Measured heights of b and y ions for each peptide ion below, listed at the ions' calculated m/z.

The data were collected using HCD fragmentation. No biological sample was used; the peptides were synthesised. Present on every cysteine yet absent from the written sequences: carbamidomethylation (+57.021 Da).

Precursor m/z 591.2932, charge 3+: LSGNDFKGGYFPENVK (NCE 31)
```
x=147.113 y=170 <y(1)>
x=201.123 y=320 <b(2)>
x=246.181 y=90 <y(2)>
x=293.663 y=160 <y(5)^2+>
x=360.224 y=140 <y(3)>
x=367.198 y=50 <y(6)^2+>
x=372.188 y=20 <b(4)>
x=487.215 y=30 <b(5)>
x=489.267 y=50 <y(4)>
x=569.798 y=120 <y(10)^2+>
x=586.320 y=779 <y(5)>
x=643.332 y=160 <y(11)^2+>
x=700.846 y=60 <y(12)^2+>
x=733.388 y=160 <y(6)>
x=757.867 y=70 <y(13)^2+>
x=786.378 y=549 <y(14)^2+>
x=829.894 y=999 <y(15)^2+>
x=876.421 y=20 <b(9)>
x=896.451 y=40 <y(7)>
x=953.473 y=60 <y(8)>
x=1010.494 y=350 <y(9)>
x=1039.484 y=30 <b(10)>
x=1138.589 y=80 <y(10)>
x=1285.658 y=20 <y(11)>
```

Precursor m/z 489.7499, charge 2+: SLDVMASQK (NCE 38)
```
x=147.113 y=440 <y(1)>
x=201.123 y=999 <b(2)>
x=275.171 y=310 <y(2)>
x=316.150 y=819 <b(3)>
x=362.203 y=989 <y(3)>
x=433.241 y=749 <y(4)>
x=546.259 y=70 <b(5)>
x=564.281 y=859 <y(5)>
x=663.349 y=400 <y(6)>
x=778.376 y=779 <y(7)>
```

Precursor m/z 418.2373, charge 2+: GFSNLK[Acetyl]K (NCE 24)
```
x=147.113 y=130 <y(1)>
x=205.097 y=230 <b(2)>
x=292.129 y=30 <b(3)>
x=316.192 y=30 <y(5)^2+>
x=317.218 y=120 <y(2)>
x=389.727 y=80 <y(6)^2+>
x=430.302 y=100 <y(3)>
x=544.345 y=130 <y(4)>
x=631.377 y=999 <y(5)>
x=689.362 y=20 <b(6)>
```

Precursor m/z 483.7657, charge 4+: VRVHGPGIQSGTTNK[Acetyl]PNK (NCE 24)
```
x=131.081 y=10 <y(2)^2+>
x=147.113 y=120 <y(1)>
x=179.608 y=80 <y(3)^2+>
x=246.656 y=50 <b(4)^2+>
x=261.156 y=80 <y(2)>
x=264.661 y=20 <y(4)^2+>
x=275.166 y=100 <b(5)^2+>
x=315.519 y=70 <b(9)^3+>
x=321.682 y=100 <y(5)^2+>
x=344.530 y=20 <b(10)^3+>
x=352.204 y=140 <b(7)^2+>
x=358.208 y=999 <y(3)>
x=372.206 y=210 <y(6)^2+>
x=397.219 y=120 <b(12)^3+>
x=408.746 y=290 <b(8)^2+>
x=422.730 y=20 <y(7)^2+>
x=468.916 y=60 <b(14)^3+>
x=472.775 y=549 <b(9)^2+>
x=492.304 y=270 <b(4)>
x=516.291 y=150 <b(10)^2+>
x=525.618 y=210 <b(15)^3+>
x=528.314 y=340 <y(4)>
x=544.802 y=410 <b(11)^2+>
x=549.326 y=120 <b(5)>
x=595.325 y=290 <b(12)^2+>
x=642.357 y=649 <y(5)>
x=645.849 y=80 <b(13)^2+>
x=702.871 y=440 <b(14)^2+>
x=743.405 y=470 <y(6)>
x=787.924 y=60 <b(15)^2+>
x=816.484 y=20 <b(8)>
x=844.452 y=120 <y(7)>
x=901.474 y=20 <y(8)>
x=988.506 y=60 <y(9)>
```

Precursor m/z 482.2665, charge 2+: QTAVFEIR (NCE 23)
```
x=175.119 y=60 <y(1)>
x=230.114 y=130 <b(2)>
x=282.661 y=20 <y(4)^2+>
x=288.203 y=190 <y(2)>
x=301.151 y=40 <b(3)>
x=332.195 y=80 <y(5)^2+>
x=367.713 y=30 <y(6)^2+>
x=400.219 y=30 <b(4)>
x=417.246 y=240 <y(3)>
x=418.237 y=30 <y(7)^2+>
x=564.314 y=999 <y(4)>
x=663.382 y=180 <y(5)>
x=734.420 y=310 <y(6)>
x=835.467 y=50 <y(7)>
```

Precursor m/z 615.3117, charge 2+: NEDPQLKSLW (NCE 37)
```
x=205.097 y=899 <y(1)>
x=244.093 y=999 <b(2)>
x=318.181 y=200 <y(2)>
x=359.120 y=490 <b(3)>
x=405.213 y=30 <y(3)>
x=436.255 y=230 <y(7)^2+>
x=456.173 y=50 <b(4)>
x=533.308 y=619 <y(4)>
x=584.231 y=130 <b(5)>
x=646.392 y=340 <y(5)>
x=697.315 y=190 <b(6)>
x=774.451 y=90 <y(6)>
x=871.504 y=480 <y(7)>
x=912.442 y=170 <b(8)>
x=986.531 y=40 <y(8)>
x=1025.526 y=30 <b(9)>
```